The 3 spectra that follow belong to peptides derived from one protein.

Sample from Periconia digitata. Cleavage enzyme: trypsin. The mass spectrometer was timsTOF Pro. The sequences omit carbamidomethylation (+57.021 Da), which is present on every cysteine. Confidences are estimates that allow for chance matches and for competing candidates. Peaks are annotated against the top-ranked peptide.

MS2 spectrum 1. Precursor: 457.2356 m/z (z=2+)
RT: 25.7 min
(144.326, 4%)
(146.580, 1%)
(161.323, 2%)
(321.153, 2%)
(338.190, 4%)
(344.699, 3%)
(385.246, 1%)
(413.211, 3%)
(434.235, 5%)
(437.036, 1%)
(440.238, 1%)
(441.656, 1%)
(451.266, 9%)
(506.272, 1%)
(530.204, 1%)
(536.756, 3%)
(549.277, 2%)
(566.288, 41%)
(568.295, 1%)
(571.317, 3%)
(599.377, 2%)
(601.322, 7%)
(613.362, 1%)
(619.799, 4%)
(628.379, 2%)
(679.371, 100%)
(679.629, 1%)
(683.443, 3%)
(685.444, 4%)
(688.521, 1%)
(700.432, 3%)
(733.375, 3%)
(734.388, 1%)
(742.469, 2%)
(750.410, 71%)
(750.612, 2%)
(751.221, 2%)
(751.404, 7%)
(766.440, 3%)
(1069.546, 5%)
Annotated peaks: y3 +LYR 451.266, y4 +D 566.288, y5 +L 679.371, y6 +A 750.410, y2-NH3 321.153, y3-NH3 434.235, y4-NH3 549.277, y6-NH3 733.375
Best hit: YALDLYR, almost certain, 99%

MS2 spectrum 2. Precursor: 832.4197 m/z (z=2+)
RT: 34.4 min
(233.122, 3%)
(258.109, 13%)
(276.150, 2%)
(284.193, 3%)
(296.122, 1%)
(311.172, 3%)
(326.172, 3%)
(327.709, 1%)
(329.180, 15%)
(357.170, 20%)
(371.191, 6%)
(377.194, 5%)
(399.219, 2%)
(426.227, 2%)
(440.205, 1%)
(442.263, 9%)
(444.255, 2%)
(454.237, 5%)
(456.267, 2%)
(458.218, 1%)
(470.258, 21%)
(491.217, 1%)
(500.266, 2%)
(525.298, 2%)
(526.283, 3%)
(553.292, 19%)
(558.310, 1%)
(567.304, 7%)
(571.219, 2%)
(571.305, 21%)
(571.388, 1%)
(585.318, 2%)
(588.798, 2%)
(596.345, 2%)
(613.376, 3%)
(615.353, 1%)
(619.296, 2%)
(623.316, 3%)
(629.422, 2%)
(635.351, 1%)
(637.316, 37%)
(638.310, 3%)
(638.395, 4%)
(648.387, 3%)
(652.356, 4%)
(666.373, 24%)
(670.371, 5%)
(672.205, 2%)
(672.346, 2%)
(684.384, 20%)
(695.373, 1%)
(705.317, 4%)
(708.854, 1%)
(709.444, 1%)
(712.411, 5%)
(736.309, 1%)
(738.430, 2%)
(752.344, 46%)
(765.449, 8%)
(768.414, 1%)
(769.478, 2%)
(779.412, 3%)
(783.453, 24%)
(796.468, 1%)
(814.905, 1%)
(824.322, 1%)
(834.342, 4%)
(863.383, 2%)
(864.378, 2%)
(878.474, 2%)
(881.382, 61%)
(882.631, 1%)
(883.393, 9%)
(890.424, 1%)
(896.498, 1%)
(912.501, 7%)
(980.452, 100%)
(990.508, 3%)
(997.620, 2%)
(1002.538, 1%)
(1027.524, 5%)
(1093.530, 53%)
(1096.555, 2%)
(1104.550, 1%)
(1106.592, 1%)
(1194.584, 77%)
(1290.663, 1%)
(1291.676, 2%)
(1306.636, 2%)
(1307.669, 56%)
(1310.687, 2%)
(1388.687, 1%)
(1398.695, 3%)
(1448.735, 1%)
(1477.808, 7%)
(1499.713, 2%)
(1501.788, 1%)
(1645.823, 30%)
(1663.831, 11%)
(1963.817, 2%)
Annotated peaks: y2 +EK 276.150, y3 +T 377.194, y5 +PY 637.316, y6 +D 752.344, y7 +E 881.382, y8 +V 980.452, y9 +L 1093.530, y10 +T 1194.584, y11 +L 1307.669, b3 +ADA 258.109, b4 +V 357.170, b5 +L 470.258, b6 +T 571.305, b7 +L 684.384, b8 +V 783.453, b9 +E 912.501, b10 +D 1027.524, b13 +PYT 1388.687, y5-H2O 619.296, y7-H2O 863.383, y10-H2O^2 588.798, b6-H2O 553.292, b7-H2O 666.373, b8-H2O 765.449, b14-H2O 1499.713, a4 329.180, a5 442.263, prec 1663.831, internal AVL 284.193, internal DAVL 399.219
Best hit: ADAVLTLVEDPYTEK, almost certain, 99%

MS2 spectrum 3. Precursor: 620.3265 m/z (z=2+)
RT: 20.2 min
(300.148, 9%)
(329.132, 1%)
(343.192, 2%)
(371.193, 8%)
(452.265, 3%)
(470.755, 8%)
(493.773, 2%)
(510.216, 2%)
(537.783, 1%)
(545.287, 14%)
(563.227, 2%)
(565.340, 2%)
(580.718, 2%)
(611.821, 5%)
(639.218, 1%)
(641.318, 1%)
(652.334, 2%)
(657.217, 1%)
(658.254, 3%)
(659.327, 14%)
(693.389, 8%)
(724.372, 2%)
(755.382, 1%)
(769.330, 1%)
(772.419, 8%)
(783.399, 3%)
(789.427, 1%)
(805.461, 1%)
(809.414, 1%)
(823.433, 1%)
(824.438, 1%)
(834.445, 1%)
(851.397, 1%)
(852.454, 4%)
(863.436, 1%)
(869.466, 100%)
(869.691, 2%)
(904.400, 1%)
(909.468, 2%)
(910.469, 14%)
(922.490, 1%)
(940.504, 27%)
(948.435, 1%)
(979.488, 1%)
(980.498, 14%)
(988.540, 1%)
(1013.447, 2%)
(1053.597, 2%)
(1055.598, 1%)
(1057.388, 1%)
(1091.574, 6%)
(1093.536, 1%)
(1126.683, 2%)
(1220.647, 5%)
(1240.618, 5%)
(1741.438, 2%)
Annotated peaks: y5 545.287, y6 +N 659.327, y7 +L 772.419, y8 +P 869.466, y9 +A 940.504, y9^2 470.755, y10 +I 1053.597, b3 +GEI 300.148, b4 +A 371.193, b11 1093.536, y6-H2O 641.318, y7-NH3 755.382, y8-NH3 852.454, y9-H2O 922.490, a4 343.192, prec-NH3^2 611.821
Best hit: GEIAPLNPTEAK, almost certain, 99%

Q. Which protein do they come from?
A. Clustered mitochondria protein homolog (CLU1, A0A9W4UD94).

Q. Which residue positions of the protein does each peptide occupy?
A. ADAVLTLVEDPYTEK (106-120), GEIAPLNPTEAK (394-405), YALDLYR (555-561).

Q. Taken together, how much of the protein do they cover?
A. A total of 34 of 1273 residues (3%).